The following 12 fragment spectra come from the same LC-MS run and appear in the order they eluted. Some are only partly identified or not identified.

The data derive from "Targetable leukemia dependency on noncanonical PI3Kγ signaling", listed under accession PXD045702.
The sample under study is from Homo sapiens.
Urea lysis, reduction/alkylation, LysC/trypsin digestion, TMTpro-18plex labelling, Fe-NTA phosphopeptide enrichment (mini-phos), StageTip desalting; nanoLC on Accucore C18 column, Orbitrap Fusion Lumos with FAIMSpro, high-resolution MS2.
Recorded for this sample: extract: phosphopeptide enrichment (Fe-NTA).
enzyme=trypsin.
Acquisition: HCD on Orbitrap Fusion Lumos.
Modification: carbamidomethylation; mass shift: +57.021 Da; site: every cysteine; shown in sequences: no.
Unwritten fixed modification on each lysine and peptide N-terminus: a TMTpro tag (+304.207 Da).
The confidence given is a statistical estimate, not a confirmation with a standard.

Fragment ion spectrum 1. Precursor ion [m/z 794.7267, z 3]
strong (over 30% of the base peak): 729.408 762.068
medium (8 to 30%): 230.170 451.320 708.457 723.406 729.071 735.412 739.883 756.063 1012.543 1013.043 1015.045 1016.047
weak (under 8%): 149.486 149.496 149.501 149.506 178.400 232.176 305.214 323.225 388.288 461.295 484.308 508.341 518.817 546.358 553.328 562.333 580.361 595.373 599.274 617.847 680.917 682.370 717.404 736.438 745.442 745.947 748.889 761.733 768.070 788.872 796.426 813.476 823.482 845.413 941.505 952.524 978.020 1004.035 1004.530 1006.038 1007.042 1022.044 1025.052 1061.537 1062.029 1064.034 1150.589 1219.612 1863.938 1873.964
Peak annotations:
tag ion	305.214
y1	451.320
b3++	484.308
y2	508.341
b4-H3PO4++	518.817
y3	595.373
y4	708.457
parent-H3PO4+++	762.068
b8-H3PO4++	788.872
y5	823.482
b9-H3PO4++	845.413
y6	952.524
y8-H3PO4	1150.589
Peptide: TEKS(+79.97)S(+79.97)EEDLSGK
Match confidence: 0.95
Could also be: T(+79.97)EKSS(+79.97)EEDLSGK (0.05)
Positional isomers that this scan does not fully resolve.

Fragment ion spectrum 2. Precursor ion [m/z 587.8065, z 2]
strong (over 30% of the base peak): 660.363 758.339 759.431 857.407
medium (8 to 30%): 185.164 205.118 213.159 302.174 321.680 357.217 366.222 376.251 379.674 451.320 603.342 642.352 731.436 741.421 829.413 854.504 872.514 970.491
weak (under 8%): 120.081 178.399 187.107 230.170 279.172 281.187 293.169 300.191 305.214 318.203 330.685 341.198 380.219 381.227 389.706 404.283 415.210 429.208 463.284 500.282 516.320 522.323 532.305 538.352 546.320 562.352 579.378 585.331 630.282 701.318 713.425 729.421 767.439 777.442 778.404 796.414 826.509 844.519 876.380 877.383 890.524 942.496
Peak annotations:
int. VL-CO	185.164
y2-H2O	187.107
y2	205.118
int. VL	213.159
y3-H2O	300.191
tag ion	305.214
y3	318.203
b1	376.251
b2	463.284
b3-H3PO4	532.305
b4-H3PO4	603.342
b3	630.282
b5-H3PO4	660.363
b4	701.318
b5	758.339
b6-H3PO4	759.431
a6	829.413
b6	857.407
b7-H3PO4	872.514
a7	942.496
b7	970.491
Peptide: ASS(+79.97)AGVLVS
Match confidence: 0.95
Could also be: none in contention

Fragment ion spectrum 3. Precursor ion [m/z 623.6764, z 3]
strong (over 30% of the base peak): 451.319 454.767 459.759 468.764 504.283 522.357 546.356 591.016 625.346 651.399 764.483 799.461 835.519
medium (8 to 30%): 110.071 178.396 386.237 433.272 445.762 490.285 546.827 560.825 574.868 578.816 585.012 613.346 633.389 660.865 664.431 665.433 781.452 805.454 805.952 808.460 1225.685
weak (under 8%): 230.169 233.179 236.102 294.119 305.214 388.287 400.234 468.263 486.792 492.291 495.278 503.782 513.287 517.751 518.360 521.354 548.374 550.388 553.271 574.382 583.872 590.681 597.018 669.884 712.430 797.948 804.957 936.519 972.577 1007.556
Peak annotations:
imm(H)	110.071
tag ion	305.214
b1	433.272
y1	451.319
b6-H3PO4++	468.764
y6++	486.792
b7-H3PO4++	504.283
b6++	517.751
a2	518.360
y2	522.357
b2	546.356
b7++	553.271
b8-H3PO4++	560.825
parent-H3PO4+++	591.016
y9-H3PO4++	613.346
b9-H3PO4++	625.346
y3-H2O	633.389
y3	651.399
b10-H3PO4++	660.865
y10-H3PO4++	669.884
b4-H3PO4	712.430
y4	764.483
b5-H3PO4	799.461
y5	835.519
b6-H3PO4	936.519
y6	972.577
b7-H3PO4	1007.556
y9-H3PO4	1225.685
Peptide: QLPS(+79.97)SHALEAK
Match confidence: 0.85
Could also be: QLPSS(+79.97)HALEAK (0.15)
Positional isomers that this scan does not fully resolve.

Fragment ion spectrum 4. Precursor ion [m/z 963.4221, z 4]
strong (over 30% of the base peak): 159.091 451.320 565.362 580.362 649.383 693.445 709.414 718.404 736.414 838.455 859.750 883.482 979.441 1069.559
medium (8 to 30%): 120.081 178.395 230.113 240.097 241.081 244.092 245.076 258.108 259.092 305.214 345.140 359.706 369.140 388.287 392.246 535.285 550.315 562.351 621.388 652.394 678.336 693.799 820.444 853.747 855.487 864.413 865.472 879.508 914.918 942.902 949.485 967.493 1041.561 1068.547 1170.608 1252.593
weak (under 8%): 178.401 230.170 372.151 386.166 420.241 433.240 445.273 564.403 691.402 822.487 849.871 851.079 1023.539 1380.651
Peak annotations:
imm(F)	120.081
imm(W)	159.091
int. TQ	230.113
int. EQ-H2O	240.097
int. EE-H2O	241.081
int. QD	244.092
int. DE	245.076
int. EQ	258.108
int. EE	259.092
tag ion	305.214
int. TQD	345.140
int. NEQ	372.151
int. QEQ	386.166
b1	392.246
y1	451.320
b3	550.315
y2	565.362
a4	621.388
b4	649.383
y3	652.394
y4-H2O	691.402
y4	709.414
b5-H2O	718.404
b5	736.414
y5-H2O	820.444
y5	838.455
a6	855.487
b6-H2O	865.472
b6	883.482
y6-H2O	949.485
y6	967.493
a7	1041.561
y7	1068.547
b7	1069.559
b8	1170.608
y9-H3PO4	1252.593
y10-H3PO4	1380.651
Peptide: STGVSFWTQDSDENEQEQQS(+79.97)DTEEGSNK
Match confidence: 0.85
Could also be: STGVSFWTQDS(+79.97)DENEQEQQSDTEEGSNK (0.15)
Positional isomers that this scan does not fully resolve.

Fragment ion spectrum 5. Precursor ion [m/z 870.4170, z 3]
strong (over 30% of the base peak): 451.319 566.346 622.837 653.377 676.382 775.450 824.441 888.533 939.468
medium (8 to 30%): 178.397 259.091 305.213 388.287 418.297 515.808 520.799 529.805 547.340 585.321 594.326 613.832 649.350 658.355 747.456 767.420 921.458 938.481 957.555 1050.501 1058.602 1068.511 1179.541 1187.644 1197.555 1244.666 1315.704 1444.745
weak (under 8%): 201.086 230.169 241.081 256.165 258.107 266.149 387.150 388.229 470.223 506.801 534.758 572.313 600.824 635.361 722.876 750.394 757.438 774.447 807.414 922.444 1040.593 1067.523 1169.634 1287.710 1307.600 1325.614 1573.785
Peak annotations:
int. AE	201.086
int. EE-H2O	241.081
int. EGA	258.107
int. EE	259.091
tag ion	305.213
int. EGAE	387.150
b1	418.297
y1	451.319
b2	547.340
y2	566.346
y3-H2O	635.361
y3	653.377
b3	676.382
a4	747.456
y4-NH3	750.394
b4-H2O	757.438
y4	767.420
b4	775.450
y5-NH3	807.414
y5	824.441
b5	888.533
y6-NH3	921.458
y6	938.481
b6-H3PO4	957.555
y7-NH3	1050.501
b7-H3PO4	1058.602
y7	1067.523
y8-NH3	1179.541
b8-H3PO4	1187.644
b9-H3PO4	1244.666
y10-NH3	1307.600
b10-H3PO4	1315.704
b11-H3PO4	1444.745
b12-H3PO4	1573.785
Peptide: LEEVLS(+79.97)TEGAEENGNSDK
Match confidence: 0.75
Could also be: LEEVLST(+79.97)EGAEENGNSDK (0.25)
Positional isomers that this scan does not fully resolve.

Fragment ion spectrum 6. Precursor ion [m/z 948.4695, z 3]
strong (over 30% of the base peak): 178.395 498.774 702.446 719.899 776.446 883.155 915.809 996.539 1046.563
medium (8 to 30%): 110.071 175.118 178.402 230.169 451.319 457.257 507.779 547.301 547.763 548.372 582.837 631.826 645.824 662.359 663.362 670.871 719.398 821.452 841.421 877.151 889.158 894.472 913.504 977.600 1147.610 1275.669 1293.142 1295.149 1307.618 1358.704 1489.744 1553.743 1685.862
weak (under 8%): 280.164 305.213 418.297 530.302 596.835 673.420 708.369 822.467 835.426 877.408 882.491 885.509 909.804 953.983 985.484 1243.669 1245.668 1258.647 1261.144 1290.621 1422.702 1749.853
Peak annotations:
imm(H)	110.071
y1	175.118
tag ion	305.213
b5++	457.257
b6-H3PO4++	498.774
b7-H3PO4++	547.301
b6++	547.763
b8-H3PO4++	596.835
b8++	645.824
b9-H3PO4++	662.359
b3	663.362
y6	708.369
b4	776.446
y7	821.452
a5	885.509
b5	913.504
parent-H3PO4+++	915.809
y17-H3PO4++	985.484
b6-H3PO4	996.539
y9	1046.563
y10	1147.610
y11-NH3	1258.647
y11	1275.669
y12-CH4SO	1358.704
y12	1422.702
y13-CH4SO	1489.744
y13	1553.743
y15-CH4SO	1685.862
y15	1749.853
Peptide: EQTLHT(+79.97)PVMM(+15.99)QTPQLTSTIMR
Match confidence: 0.98
Could also be: none in contention

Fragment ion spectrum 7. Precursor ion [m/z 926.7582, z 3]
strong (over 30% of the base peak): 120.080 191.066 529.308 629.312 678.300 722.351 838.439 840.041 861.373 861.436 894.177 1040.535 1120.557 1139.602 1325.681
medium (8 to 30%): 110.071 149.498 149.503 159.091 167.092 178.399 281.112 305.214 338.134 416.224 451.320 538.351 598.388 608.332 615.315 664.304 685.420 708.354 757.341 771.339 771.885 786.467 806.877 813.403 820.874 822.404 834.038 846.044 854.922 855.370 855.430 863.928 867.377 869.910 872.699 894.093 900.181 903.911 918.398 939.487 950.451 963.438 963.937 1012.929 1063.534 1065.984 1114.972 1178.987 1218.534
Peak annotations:
imm(H)	110.071
imm(F)	120.080
imm(W)	159.091
tag ion	305.214
y4	416.224
y5	529.308
b3-H3PO4	608.332
b10-H3PO4++	678.300
b11-H3PO4++	771.339
b12-H3PO4++	820.874
y8	838.439
parent-H3PO4+++	894.093
y9	939.487
y10	1040.535
y11	1139.602
b9-H3PO4	1218.534
y12	1325.681
Peptide: S(+79.97)FSTGS(+79.97)DLGHWVTTPPDIPGSR
Match confidence: 0.40
Could also be: SFS(+79.97)TGS(+79.97)DLGHWVTTPPDIPGSR (0.25); SFS(+79.97)T(+79.97)GSDLGHWVTTPPDIPGSR (0.10); S(+79.97)FST(+79.97)GSDLGHWVTTPPDIPGSR (0.05); anything else (0.20)
Positional isomers that this scan does not fully resolve.

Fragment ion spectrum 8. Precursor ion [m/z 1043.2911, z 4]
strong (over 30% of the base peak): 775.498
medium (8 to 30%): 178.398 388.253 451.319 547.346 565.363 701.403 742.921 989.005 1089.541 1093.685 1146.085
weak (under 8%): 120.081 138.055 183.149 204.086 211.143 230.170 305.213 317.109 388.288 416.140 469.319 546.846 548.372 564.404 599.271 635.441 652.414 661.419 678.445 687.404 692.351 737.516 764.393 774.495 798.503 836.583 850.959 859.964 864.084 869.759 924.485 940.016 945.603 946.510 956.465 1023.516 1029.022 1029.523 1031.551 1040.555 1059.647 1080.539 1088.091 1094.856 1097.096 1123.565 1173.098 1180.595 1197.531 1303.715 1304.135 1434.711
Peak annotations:
imm(F)	120.081
int. PI-CO	183.149
int. PI	211.143
tag ion	305.213
int. SND	317.109
y4++	388.253
int. DENG	416.140
y1	451.319
b3++	469.319
b5-H3PO4++	547.346
y2	565.363
b7-H3PO4++	652.414
y3-NH3	661.419
y3	678.445
b7++	701.403
b1	737.516
b8-H2O++	742.921
y4	775.498
b2	836.583
b10-H2O++	850.959
b10++	859.964
b11++	924.485
b12-H3PO4++	940.016
y6	945.603
b12++	989.005
b13-H2O++	1023.516
b14-H3PO4++	1040.555
y7	1059.647
b14-H2O++	1080.539
b14++	1089.541
b5-H3PO4	1093.685
b15-H3PO4++	1097.096
b15++	1146.085
b16-H2O++	1180.595
y9	1303.715
b18++	1304.135
Peptide: KVTSS(+79.97)PITSEEESNLSNDFIDENGLPINK
Match confidence: 0.75
Could also be: KVTS(+79.97)SPITSEEESNLSNDFIDENGLPINK (0.20)
Positional isomers that this scan does not fully resolve.

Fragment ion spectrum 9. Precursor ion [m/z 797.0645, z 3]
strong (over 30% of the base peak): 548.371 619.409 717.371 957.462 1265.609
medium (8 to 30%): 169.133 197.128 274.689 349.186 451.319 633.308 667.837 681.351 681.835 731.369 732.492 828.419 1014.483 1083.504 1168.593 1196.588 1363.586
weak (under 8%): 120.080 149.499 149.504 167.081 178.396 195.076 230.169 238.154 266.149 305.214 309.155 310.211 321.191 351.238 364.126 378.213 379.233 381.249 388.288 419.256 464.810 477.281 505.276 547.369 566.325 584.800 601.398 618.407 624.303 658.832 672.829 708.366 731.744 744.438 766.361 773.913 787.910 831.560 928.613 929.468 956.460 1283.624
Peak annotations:
imm(F)	120.080
int. PV-CO	169.133
int. PV	197.128
y2++	274.689
tag ion	305.214
y3++	310.211
int. S(+79.97)PV	364.126
int. PVIA	381.249
b1	419.256
y1	451.319
y6++	464.810
y2	548.371
b2	566.325
y3-H2O	601.398
y3	619.409
b3	681.351
y4	732.492
b4	828.419
y5	831.560
y6	928.613
a5	929.468
b5	957.462
b6	1014.483
b7-H3PO4	1083.504
b8-H3PO4	1196.588
b9-H3PO4	1363.586
Peptide: NFDFEGS(+79.97)LS(+79.97)PVIAPK
Match confidence: 0.99
Could also be: none in contention

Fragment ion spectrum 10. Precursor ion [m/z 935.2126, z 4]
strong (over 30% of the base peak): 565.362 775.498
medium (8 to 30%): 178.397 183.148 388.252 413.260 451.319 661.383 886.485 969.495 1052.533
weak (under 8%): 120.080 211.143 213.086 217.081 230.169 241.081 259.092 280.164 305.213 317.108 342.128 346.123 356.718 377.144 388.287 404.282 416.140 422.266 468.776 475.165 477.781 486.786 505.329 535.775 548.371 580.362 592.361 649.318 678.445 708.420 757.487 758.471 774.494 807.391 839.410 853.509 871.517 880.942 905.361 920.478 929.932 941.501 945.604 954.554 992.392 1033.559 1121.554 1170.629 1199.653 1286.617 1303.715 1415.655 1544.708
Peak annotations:
imm(F)	120.080
int. PI-CO	183.148
int. PI	211.143
int. SE	217.081
int. EE-H2O	241.081
int. EE	259.092
tag ion	305.213
int. SND	317.108
int. SEE	346.123
int. NDF	377.144
y4++	388.252
b1	404.282
int. DENG	416.140
y1	451.319
int. SEEE	475.165
b2	505.329
y2	565.362
b3	592.361
b4-H3PO4	661.383
y3	678.445
y4-H2O	757.487
y4-NH3	758.471
y4	775.498
b6-H3PO4	871.517
a6	941.501
y6	945.604
b6	969.495
b7-H2O	1052.533
b9	1286.617
y9	1303.715
b10	1415.655
b11	1544.708
Peptide: VTSS(+79.97)PITSEEESNLSNDFIDENGLPINK
Match confidence: 0.98
Could also be: none in contention

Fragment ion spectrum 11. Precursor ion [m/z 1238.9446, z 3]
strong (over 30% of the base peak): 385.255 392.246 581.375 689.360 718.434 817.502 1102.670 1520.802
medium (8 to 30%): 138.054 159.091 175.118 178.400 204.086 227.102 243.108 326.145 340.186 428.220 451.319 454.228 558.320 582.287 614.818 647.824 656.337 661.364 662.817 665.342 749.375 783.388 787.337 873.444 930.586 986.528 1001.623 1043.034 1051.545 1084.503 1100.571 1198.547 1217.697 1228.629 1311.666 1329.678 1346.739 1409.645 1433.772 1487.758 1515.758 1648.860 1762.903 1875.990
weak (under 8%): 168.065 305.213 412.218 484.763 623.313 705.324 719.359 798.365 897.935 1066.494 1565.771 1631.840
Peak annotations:
imm(W)	159.091
y1	175.118
int. PE	227.102
int. NQ	243.108
tag ion	305.213
int. PEL	340.186
y3	385.255
b1	392.246
int. PSLN	412.218
int. PELN	454.228
b3-H3PO4	558.320
y5	581.375
int. PELNQ	582.287
b4-H3PO4	689.360
y6	718.434
b4	787.337
y7	817.502
b6-H3PO4	873.444
y8	930.586
b7-H3PO4	986.528
y9	1001.623
y19-NH3++	1043.034
y19++	1051.545
b7-H2O	1066.494
b7	1084.503
b8-H3PO4	1100.571
y10	1102.670
b8	1198.547
y11	1217.697
b9-H3PO4	1228.629
b10-H3PO4	1329.678
y12	1346.739
b10-H2O	1409.645
y13	1433.772
b11-H3PO4	1515.758
y14	1520.802
y15-NH3	1631.840
y15	1648.860
y16	1762.903
y17	1875.990
Peptide: SPS(+79.97)MPSLNQTWPELNQSSEDTAIVHPVPIR
Match confidence: 0.90
Could also be: S(+79.97)PSMPSLNQTWPELNQSSEDTAIVHPVPIR (0.10)
Positional isomers that this scan does not fully resolve.

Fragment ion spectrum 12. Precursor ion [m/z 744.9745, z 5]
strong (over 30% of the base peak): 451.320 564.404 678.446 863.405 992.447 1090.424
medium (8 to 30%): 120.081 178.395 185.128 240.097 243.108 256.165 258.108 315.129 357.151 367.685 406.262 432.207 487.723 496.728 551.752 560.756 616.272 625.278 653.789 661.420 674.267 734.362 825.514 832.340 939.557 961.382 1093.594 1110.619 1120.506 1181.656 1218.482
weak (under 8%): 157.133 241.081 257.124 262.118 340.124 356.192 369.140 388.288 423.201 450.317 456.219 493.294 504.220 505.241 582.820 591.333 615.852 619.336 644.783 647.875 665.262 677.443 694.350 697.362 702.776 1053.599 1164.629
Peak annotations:
imm(F)	120.081
int. AI-CO	157.133
int. AI	185.128
int. EQ-H2O	240.097
int. NQ	243.108
int. ALA	256.165
int. GAGA	257.124
int. EQ	258.108
int. NF	262.118
int. QEG	315.129
int. INQ	356.192
int. NQN	357.151
b1	406.262
y1	451.320
int. NQNV	456.219
b2	493.294
y2	564.404
y8-NH3++	582.820
y8++	591.333
b4-H3PO4	619.336
y9++	647.875
y3-NH3	661.420
y3	678.446
b5-H3PO4	734.362
y4	825.514
b5	832.340
b6-H3PO4	863.405
y5	939.557
b6	961.382
b7-H3PO4	992.447
y6	1053.599
b7	1090.424
y7-NH3	1093.594
y7	1110.619
b8-H3PO4	1120.506
y8-NH3	1164.629
y8	1181.656
b8	1218.482
Peptide: TSGS(+79.97)DEEQEGAGAINQNVALAIAGNNFNLK
Match confidence: 0.85
Could also be: TS(+79.97)GSDEEQEGAGAINQNVALAIAGNNFNLK (0.10)
Positional isomers that this scan does not fully resolve.